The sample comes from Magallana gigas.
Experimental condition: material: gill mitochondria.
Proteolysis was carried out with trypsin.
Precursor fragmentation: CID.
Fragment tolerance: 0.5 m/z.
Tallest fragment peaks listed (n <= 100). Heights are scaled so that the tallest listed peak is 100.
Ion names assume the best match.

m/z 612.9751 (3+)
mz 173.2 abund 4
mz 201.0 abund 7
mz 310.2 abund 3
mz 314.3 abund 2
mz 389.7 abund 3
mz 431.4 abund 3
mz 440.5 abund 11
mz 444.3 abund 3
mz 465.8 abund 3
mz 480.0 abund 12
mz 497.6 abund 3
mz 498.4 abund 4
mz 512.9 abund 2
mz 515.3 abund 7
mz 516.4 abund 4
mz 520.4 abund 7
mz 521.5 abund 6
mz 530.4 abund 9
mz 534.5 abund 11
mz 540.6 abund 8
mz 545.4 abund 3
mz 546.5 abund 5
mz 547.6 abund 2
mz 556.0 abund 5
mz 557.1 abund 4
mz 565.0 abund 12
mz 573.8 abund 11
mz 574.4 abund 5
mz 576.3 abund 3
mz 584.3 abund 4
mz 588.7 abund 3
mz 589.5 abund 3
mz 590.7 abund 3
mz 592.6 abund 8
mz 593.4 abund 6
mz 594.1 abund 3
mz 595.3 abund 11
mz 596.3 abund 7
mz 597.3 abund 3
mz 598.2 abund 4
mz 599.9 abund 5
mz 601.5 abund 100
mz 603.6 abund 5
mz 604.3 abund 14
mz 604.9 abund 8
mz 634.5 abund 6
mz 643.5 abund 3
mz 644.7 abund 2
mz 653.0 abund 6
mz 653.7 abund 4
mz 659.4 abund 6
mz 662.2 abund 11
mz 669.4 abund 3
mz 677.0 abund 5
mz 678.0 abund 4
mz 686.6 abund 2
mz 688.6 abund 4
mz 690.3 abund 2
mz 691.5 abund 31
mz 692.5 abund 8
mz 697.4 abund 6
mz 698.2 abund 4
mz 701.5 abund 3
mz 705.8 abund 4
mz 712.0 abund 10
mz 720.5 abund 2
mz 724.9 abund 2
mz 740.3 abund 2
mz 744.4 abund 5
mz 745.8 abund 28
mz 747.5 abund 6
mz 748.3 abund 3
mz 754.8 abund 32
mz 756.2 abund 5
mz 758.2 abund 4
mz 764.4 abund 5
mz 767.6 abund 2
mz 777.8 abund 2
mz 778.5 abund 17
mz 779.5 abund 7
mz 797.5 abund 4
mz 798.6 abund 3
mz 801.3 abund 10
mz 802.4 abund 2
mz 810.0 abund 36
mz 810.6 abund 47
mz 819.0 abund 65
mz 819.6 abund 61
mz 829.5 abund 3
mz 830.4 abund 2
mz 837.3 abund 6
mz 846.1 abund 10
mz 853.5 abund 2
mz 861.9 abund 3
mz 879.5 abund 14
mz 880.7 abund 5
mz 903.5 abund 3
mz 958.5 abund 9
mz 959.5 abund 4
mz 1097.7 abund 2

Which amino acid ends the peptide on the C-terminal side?
It is lysine (K).

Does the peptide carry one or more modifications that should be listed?
None to report.

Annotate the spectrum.
310.2 y2 +YK; 520.4 y4 +PI; 634.5 y5 +N; 691.5 y6 +G; 778.5 y7 +S; 879.5 y8 +T; 440.5 y8++; 662.2 y11++ +KWE; 754.8 y13++ +NA; 819.0 y14++ +E; 444.3 b4; 515.3 b5 +A; 643.5 b6 +K; 829.5 b7 +W; 958.5 b8 +E; 480.0 b8++; 530.4 b9++ +T; 573.8 b10++ +S; 846.1 b15++; 810.0 y14-H2O++; 565.0 b10-H2O++; 173.2 a2; 692.5 y6 M+1; 779.5 y7 M+1; 880.7 y8 M+1; 959.5 b8 M+1

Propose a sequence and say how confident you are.
SLENAKWETSGNPIYK
Match probability: 99%

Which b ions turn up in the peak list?
b4, b5, b6, b7, b8, b9, b10 and b15.

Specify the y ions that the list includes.
y2, y4, y5, y6, y7, y8, y11, y13 and y14.

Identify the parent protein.
Integrin beta (A0A8W8M579), residues 505 to 520 (not unique: other genes encoding it, 1).